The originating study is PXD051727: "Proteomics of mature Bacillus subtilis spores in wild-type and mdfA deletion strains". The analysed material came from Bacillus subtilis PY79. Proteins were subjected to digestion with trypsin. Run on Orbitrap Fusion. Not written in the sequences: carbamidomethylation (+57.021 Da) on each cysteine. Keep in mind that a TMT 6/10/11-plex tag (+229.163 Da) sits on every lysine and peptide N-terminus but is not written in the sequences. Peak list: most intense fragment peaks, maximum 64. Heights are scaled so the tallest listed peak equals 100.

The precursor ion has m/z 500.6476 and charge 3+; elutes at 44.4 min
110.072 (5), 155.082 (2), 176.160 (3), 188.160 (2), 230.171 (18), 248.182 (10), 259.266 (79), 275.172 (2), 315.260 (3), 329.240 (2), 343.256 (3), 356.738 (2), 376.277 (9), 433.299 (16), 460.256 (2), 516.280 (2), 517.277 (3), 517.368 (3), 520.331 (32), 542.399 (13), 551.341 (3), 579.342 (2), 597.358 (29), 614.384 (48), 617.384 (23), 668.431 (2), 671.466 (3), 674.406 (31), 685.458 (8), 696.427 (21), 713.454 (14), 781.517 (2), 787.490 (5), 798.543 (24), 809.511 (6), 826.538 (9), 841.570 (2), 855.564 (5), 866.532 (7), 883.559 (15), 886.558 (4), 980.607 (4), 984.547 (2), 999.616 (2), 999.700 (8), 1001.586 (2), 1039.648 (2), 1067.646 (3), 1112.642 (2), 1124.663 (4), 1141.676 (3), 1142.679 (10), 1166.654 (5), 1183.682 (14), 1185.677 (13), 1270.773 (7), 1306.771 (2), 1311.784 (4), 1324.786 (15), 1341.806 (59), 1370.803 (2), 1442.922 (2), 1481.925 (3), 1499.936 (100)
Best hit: IRDVIGPSGK
Certainty: 0.99
Elemental formula: C61[13C]8H120N16[15N]2O18
Theoretical neutral mass: 1498.9237 Da
Explained intensity: 60%
Bonds covered: 9 of 9
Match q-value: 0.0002
Source protein: Polyribonucleotide nucleotidyltransferase (pnp, P50849)
Organism: Bacillus subtilis
Observed mass: 1498.921 Da
Fragment ions:
110.072 5 ?
155.082 2 ?
176.160 3 ?
188.160 2 ?
230.171 18 tag ion
248.182 10 ?
259.266 79 ?
275.172 2 ?
315.260 3 a1
329.240 2 ?
343.256 3 b1
356.738 2 ?
376.277 9 y1
433.299 16 y2
460.256 2 ?
516.280 2 ?
517.277 3 ?
517.368 3 ?
520.331 32 y3
542.399 13 ?
551.341 3 ?
579.342 2 ?
597.358 29 b3-NH3
614.384 48 b3
617.384 23 y4
668.431 2 ?
671.466 3 ?
674.406 31 y5
685.458 8 a4
696.427 21 b4-NH3
713.454 14 b4
781.517 2 ?
787.490 5 y6
798.543 24 a5
809.511 6 b5-NH3
826.538 9 b5
841.570 2 ?
855.564 5 a6
866.532 7 b6-NH3
883.559 15 b6
886.558 4 y7
980.607 4 b7
984.547 2 ?
999.616 2 ?
999.700 8 ?
1001.586 2 y8
1039.648 2 a8
1067.646 3 b8
1112.642 2 ?
1124.663 4 b9
1141.676 3 ?
1142.679 10 ?
1166.654 5 ?
1183.682 14 ?
1185.677 13 ?
1270.773 7 ?
1306.771 2 ?
1311.784 4 ?
1324.786 15 ?
1341.806 59 ?
1370.803 2 ?
1442.922 2 ?
1481.925 3 ?
1499.936 100 parent